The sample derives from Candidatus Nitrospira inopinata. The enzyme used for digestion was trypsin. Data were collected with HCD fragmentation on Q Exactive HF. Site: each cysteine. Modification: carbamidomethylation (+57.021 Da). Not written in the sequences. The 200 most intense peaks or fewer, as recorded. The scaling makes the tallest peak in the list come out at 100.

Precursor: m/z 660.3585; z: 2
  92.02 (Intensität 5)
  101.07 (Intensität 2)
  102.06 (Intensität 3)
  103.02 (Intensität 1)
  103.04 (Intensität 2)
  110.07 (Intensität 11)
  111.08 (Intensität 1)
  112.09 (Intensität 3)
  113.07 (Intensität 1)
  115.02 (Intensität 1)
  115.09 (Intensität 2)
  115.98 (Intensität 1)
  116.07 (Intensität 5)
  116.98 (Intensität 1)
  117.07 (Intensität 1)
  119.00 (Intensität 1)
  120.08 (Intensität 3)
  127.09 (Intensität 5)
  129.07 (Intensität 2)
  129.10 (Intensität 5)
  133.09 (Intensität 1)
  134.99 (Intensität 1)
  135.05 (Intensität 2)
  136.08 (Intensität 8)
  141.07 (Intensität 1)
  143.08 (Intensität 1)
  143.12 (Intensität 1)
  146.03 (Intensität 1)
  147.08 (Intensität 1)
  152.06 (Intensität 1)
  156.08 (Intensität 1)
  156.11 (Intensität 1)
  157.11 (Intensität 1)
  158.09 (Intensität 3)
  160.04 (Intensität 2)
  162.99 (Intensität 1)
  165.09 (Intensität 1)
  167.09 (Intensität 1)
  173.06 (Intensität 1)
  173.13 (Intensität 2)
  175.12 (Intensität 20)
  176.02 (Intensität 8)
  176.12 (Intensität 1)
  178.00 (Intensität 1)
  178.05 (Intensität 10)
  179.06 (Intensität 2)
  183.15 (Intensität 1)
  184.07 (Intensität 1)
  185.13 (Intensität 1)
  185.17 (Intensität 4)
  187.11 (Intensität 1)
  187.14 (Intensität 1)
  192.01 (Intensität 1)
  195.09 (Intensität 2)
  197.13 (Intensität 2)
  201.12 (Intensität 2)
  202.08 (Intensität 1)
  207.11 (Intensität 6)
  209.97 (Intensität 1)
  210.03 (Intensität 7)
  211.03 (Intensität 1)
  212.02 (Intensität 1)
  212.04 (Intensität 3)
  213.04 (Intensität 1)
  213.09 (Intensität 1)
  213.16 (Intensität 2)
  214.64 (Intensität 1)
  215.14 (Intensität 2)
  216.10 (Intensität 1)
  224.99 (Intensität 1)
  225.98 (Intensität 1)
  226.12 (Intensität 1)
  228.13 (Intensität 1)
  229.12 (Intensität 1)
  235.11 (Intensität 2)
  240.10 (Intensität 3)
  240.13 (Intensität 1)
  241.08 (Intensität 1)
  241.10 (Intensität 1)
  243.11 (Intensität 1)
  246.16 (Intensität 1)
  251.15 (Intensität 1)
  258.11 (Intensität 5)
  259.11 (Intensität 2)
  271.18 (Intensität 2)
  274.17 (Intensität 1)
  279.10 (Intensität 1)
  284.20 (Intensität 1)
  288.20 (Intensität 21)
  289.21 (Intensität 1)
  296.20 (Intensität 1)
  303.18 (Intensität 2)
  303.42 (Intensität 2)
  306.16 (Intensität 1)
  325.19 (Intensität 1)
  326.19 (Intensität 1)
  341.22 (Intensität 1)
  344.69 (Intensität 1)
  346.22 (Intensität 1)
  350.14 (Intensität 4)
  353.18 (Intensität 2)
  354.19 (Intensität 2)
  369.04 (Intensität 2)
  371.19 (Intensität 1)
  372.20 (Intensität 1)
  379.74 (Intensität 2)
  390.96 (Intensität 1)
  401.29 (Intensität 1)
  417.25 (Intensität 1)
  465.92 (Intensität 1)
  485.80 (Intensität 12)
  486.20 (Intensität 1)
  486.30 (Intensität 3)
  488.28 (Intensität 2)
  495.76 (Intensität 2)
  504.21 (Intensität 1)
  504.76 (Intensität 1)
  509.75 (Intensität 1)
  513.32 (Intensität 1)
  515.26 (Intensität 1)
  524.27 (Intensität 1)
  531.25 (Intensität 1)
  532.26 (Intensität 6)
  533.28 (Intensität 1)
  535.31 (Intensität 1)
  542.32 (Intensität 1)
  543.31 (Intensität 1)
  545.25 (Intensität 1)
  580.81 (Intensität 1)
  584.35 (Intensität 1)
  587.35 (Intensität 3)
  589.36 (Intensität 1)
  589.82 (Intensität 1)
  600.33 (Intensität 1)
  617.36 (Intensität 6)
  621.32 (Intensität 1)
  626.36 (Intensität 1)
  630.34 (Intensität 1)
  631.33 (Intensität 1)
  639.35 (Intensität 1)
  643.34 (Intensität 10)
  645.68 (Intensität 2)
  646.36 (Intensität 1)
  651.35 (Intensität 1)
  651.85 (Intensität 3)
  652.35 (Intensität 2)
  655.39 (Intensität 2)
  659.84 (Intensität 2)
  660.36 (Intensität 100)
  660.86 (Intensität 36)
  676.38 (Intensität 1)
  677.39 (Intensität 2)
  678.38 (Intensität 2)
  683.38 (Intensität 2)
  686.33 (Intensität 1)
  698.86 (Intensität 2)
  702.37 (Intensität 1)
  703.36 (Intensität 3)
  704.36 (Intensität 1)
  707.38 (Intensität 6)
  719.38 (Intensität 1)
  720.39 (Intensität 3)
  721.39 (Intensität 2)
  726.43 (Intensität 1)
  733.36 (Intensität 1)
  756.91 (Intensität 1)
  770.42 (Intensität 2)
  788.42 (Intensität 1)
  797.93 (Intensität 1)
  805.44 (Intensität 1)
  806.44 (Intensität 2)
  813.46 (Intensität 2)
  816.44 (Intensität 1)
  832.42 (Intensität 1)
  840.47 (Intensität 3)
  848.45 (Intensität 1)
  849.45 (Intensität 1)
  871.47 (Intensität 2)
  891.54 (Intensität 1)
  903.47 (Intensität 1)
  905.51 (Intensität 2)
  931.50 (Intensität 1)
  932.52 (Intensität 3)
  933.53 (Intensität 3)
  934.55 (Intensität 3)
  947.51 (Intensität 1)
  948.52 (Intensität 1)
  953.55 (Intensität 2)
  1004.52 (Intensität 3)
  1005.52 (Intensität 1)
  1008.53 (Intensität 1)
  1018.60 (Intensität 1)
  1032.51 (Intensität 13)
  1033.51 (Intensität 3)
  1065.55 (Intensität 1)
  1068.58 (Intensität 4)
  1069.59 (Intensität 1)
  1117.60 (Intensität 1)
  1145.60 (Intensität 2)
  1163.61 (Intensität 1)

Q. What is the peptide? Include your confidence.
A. AYDLNRVAELR (prob. 99%)

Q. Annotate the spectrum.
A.
| m/z | ion |
|---|---|
| 102.06 | Imm-E |
| 112.09 | Imm-R-17 |
| 136.08 | Imm-Y |
| 157.11 | y1-18 |
| 158.09 | y1-17 |
| 175.12 | y1 |
| 176.12 | y1 isotope |
| 207.11 | a2 |
| 235.11 | b2 |
| 271.18 | y2-17 |
| 288.20 | y2 |
| 289.21 | y2 isotope |
| 350.14 | b3 |
| 417.25 | y3 |
| 485.80 | y8^2+ |
| 486.30 | y8^2+ isotope |
| 488.28 | y4 |
| 543.31 | y9^2+ |
| 587.35 | y5 |
| 651.35 | p-18^2+ |
| 651.85 | p-17^2+ |
| 652.35 | p-17^2+ isotope |
| 660.36 | p^2+ |
| 660.86 | p^2+ isotope |
| 726.43 | y6-17 |
| 733.36 | b6 |
| 832.42 | b7 |
| 840.47 | y7-17 |
| 903.47 | b8 |
| 953.55 | y8-17 |
| 1004.52 | a9 |
| 1005.52 | a9 isotope |
| 1032.51 | b9 |
| 1033.51 | b9 isotope |
| 1068.58 | y9-17 |
| 1069.59 | y9-17 isotope |
| 1117.60 | a10 |
| 1145.60 | b10 |

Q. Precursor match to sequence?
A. Against the calculated m/z of 660.3570, the error is +2.3 ppm.

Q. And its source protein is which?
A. Chaperone protein ClpB (clpB, A0A0S4KRL9), residues 491 to 501.

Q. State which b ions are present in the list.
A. b2, b3, b6, b7, b8, b9 and b10.

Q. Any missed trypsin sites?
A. The peptide has 1, after R6.